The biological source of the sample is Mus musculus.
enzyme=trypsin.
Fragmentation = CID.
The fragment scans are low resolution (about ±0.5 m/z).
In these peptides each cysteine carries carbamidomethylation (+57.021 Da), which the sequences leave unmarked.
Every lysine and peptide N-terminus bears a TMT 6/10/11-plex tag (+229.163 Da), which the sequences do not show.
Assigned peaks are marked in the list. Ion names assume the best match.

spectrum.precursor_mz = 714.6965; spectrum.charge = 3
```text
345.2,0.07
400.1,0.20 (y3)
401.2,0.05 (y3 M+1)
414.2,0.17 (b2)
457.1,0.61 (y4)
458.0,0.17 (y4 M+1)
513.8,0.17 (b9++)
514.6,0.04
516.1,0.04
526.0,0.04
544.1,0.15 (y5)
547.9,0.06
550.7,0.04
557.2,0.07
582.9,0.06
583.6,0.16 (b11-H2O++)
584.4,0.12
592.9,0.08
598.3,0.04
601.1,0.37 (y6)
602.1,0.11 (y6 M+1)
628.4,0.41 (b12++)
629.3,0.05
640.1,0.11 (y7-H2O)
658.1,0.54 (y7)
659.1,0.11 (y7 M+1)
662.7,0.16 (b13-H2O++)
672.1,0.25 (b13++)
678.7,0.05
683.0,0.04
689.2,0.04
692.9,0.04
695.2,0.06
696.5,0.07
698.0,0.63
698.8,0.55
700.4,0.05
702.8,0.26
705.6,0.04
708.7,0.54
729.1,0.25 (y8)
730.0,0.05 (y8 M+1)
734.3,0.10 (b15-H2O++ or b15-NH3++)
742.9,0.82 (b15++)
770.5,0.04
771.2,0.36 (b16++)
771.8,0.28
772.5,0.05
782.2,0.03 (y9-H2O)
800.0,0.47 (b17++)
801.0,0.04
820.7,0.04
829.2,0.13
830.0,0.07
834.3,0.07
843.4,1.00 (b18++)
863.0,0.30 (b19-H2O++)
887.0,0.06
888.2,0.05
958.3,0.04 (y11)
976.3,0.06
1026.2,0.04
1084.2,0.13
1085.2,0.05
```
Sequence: ALPGGTDNASAASAAGGSGPQR [0.99]
Modifications: only the fixed ones
Calculated monoisotopic mass: 2141.0664 Da
Mass error: +0.6 ppm
Matched intensity: 63%
Cleavages seen: 11 of 21
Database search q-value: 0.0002
From protein: Neuronal pentraxin receptor (Nptxr, Q99J85)
Species: Mus musculus
Neutral mass: 2141.068 Da
Order taken from the database: A1-L2, P3-A9, S10-A11, P20-R22